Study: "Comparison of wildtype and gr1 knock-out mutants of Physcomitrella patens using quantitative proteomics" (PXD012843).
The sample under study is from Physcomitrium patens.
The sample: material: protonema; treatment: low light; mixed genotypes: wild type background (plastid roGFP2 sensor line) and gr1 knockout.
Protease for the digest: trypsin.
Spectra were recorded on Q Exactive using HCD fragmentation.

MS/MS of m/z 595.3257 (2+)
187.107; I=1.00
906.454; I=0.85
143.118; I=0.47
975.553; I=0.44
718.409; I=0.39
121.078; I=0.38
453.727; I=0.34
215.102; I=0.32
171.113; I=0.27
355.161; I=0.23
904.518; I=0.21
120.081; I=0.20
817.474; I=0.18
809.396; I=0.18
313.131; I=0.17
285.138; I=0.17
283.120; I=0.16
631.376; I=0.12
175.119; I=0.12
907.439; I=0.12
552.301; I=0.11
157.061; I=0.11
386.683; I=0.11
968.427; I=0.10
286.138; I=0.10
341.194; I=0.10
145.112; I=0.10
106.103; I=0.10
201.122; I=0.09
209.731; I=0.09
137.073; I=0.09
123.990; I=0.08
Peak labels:
* 143.118 = internal VA-CO
* 171.113 = internal VA
* 175.119 = y1
* 187.107 = a2
* 201.122 = internal SI
* 215.102 = b2
* 286.138 = b3
* 355.161 = b4-H2O
* 631.376 = y5
* 718.409 = y6
* 817.474 = y7
* 904.518 = y8
* 975.553 = y9
Putative IDs:
1. DVASVSIETLR 99%
Mods: none; Precursor mass error: +1.5 ppm; Cleavages seen: 6 of 10; Protein match: L-threonate dehydrogenase (LOC112275917, A0A2K1IJ05); Position in protein: 847-857; Taxon: Physcomitrium patens